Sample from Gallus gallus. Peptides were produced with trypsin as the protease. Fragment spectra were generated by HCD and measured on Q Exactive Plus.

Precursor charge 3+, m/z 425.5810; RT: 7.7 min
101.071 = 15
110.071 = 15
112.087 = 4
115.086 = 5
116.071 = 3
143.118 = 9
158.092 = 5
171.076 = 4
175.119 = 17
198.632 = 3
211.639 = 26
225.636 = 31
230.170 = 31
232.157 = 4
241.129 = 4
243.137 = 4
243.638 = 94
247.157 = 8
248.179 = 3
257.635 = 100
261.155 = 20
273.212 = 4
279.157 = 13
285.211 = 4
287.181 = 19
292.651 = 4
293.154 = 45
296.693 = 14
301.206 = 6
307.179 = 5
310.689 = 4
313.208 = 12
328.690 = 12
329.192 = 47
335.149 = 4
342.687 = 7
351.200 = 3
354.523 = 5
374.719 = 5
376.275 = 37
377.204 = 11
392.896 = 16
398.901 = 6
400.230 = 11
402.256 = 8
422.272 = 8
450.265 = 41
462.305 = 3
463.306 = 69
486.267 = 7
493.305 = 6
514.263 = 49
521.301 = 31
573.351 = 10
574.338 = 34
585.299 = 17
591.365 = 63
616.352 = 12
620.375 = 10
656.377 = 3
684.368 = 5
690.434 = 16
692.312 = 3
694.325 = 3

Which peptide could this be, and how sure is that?
(+229.16)-M(+15.99)HAVQSK(+229.16), probability 0.99

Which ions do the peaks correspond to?
immonium Q 101.071, immonium H 110.071, tag ion 230.170, y2++ 232.157, b2++ 257.635, y3-H2O++ 287.181, b3++ 293.154, b4++ 342.687, y1 376.275, b1 377.204, b2-CH4SO 450.265, y2 463.306, a2 486.267, b2 514.263, b3-CH4SO 521.301, y3-H2O 573.351, y3-NH3 574.338, b3 585.299, y3 591.365, b4-CH4SO 620.375, a4 656.377, b4 684.368, y4 690.434

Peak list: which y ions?
y1, y2, y3 and y4.

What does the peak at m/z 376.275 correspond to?
m/z 376.275 corresponds to y1, i.e. the last residue (K), charge 1+.

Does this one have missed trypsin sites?
It has none.